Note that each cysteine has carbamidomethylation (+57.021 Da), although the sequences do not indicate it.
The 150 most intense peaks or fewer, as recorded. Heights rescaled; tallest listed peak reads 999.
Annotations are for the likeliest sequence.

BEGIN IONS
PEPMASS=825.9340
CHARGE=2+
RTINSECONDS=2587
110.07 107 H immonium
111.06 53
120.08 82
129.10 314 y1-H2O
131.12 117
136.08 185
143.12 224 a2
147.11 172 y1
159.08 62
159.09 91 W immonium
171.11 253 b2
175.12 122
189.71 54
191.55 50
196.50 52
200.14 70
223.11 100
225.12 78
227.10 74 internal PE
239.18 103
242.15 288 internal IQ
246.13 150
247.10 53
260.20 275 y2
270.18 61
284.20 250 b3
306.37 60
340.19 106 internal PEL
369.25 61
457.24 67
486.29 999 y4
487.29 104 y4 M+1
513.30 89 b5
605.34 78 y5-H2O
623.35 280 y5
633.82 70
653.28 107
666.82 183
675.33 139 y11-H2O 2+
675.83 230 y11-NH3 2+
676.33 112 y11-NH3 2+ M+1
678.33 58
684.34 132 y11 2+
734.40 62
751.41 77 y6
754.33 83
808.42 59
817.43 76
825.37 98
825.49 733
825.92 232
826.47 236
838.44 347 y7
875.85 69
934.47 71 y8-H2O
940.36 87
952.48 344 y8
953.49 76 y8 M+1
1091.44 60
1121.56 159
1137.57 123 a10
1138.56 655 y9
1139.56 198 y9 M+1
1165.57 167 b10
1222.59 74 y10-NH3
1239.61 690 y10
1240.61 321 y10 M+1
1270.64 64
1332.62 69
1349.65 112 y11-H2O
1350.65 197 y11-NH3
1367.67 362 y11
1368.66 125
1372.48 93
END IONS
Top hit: GLIQTWNSQHPELK, near certain
Elemental formula: C74H115N21O22
Theoretical neutral mass: 1649.8526 Da
Bond coverage: 11 of 13
Protein: Glycinin G4 (GY4, P02858)
Location: 51-64
Protein's organism: Glycine max
Peptide ends: one end was not made by the enzyme

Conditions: Sample details: organism: Glycine max; material: soybean protein isolate; extract: alkaline extraction, acid precipitation, soluble at pH 7.2, ultrafiltration 3 kDa. Protein cleavage by trypsin. Instrument: Orbitrap Exploris 480; fragmentation: HCD.